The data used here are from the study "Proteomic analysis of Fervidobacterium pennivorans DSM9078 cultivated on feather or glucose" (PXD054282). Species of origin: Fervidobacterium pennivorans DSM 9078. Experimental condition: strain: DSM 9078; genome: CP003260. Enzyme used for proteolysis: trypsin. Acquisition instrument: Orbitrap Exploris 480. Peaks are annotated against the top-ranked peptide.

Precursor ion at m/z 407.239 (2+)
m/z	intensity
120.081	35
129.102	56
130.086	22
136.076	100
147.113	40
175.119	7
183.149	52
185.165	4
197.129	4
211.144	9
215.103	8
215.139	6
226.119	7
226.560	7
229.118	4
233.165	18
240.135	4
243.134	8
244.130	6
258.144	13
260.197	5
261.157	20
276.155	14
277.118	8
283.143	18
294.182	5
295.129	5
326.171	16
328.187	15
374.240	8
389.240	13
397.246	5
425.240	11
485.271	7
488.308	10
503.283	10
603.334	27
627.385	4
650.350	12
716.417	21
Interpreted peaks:
y1-H2O: 129.102
y1-NH3: 130.086
y1: 147.113
a2: 183.149
b2: 211.144
y2-H2O: 258.144
y2: 276.155
b3: 326.171
internal LDV: 328.187
y3: 389.240
a4: 397.246
b4: 425.240
y4: 488.308
y5: 603.334
y6: 716.417
Potential peptides: {"PLDVLEK": 0.50, "PIDVLEK": 0.50}
The sequence fits with Ile and with Leu.
Neutral mass: 812.463 Da